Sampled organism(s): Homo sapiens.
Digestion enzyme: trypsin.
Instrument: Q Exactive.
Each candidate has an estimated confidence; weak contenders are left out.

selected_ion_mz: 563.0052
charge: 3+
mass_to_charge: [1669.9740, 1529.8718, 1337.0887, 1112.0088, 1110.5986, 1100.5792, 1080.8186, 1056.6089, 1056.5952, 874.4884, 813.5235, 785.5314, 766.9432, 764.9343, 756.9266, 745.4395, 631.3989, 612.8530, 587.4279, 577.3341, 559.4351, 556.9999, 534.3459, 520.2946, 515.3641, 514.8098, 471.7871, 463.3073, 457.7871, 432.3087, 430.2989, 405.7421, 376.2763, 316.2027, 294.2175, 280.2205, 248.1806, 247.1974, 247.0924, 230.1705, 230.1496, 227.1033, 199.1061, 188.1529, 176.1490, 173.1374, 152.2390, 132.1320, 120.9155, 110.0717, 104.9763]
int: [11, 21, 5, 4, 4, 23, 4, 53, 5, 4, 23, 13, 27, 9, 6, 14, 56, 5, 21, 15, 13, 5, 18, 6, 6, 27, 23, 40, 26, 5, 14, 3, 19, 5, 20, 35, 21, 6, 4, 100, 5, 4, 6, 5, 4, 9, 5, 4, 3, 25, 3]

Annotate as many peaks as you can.
y1 376.2763
y2 463.3073
y3 534.3459
y4 631.3989
y4²⁺ 316.2027
y5 745.4395
y6 874.4884
y8 1100.5792
b1 587.4279
b1²⁺ 294.2175
b3 813.5235
b4²⁺ 471.7871
b5 1056.6089
b6²⁺ 577.3341
b7²⁺ 612.8530
b5-NH3²⁺ 520.2946
a1 559.4351
a3 785.5314
parent-H2O³⁺ 556.9999
PE-CO internal 199.1061
PE internal 227.1033
whole tag 230.1705

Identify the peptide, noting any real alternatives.
(+229.16)-K(+229.16)PEENPASK(+229.16) (confidence 99%)

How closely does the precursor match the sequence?
Calc. m/z 563.0046, error +1.0 ppm.

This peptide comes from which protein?
Eukaryotic translation initiation factor 4B (EIF4B, P23588), residues 578 to 586.

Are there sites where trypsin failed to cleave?
No site was missed.